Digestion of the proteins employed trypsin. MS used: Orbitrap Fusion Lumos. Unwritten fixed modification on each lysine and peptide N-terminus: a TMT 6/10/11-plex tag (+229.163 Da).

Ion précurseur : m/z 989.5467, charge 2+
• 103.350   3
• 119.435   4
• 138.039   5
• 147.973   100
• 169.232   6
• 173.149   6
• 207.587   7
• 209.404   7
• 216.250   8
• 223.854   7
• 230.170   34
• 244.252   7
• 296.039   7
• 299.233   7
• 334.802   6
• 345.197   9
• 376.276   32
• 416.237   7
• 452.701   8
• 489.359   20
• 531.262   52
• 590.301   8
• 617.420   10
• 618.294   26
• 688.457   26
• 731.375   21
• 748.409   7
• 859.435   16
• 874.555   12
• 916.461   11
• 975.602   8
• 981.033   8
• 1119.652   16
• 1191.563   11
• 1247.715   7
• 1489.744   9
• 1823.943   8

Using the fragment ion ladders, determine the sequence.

Precursor: m/z 989.5467; charge: 2+; neutral mass: 1977.079 Da.

y series, C-terminal residue first, counted from water plus a proton (19.018):
y1 376.276: +357.258 = K(+229.16)
y2 489.359: +113.083 = L/I
y3 617.420: +128.061 = Q
y4 688.457: +71.037 = A
y? 874.555: +186.098 = a gap that could be W, or S + V
y? 975.602: +101.047 = T
y? 1119.652: +144.050 = a gap that could be G + S
y? 1247.715: +128.063 = Q
Delta (MH+ - last y): 730.37 = residues left unassigned

b ions in order from the N-terminus, measured from a proton (1.007):
b1 345.197: +344.190 = D with the terminal +229.16
b2 416.237: +71.040 = A
b3 531.262: +115.025 = D
b4 618.294: +87.032 = S
b5 731.375: +113.081 = L/I
b6 859.435: +128.060 = Q
b7 916.461: +57.026 = G
b? 1191.563: +275.102 = a gap that could be M(+15.99) + Q
b? 1489.744: +298.181 = residues left unassigned
From the final b ion to the full peptide (MH+, water subtracted): 470.33 = a gap that could be K(+229.16) + L/I

Across the two ladders, b 916.461 to the complement of y 975.602: 87.03 = S
Across the two ladders, b 1191.563 to the complement of y 874.555: 87.02 = S
Across the two ladders, b 1191.563 to the complement of y 688.457: 99.07 = V

Matched to DADSLQGSTSVAQIK, 1977.078 Da calc. Telling L from I takes more than these masses.

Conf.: confident
Peaks accounted for: 376.276 (y(1)); 489.359 (y(2)); 617.420 (y(3)); 688.457 (y(4)); 874.555 (y(6)); 975.602 (y(7)); 1119.652 (y(9)); 1247.715 (y(10)); 345.197 (b(1)); 416.237 (b(2)); 531.262 (b(3)); 618.294 (b(4)); 731.375 (b(5)); 859.435 (b(6)); 916.461 (b(7)); 1191.563 (b(10)); 1489.744 (b(13)); 590.301 (a(4)); 981.033 (parent-NH3++); 230.170 (cleaved tag)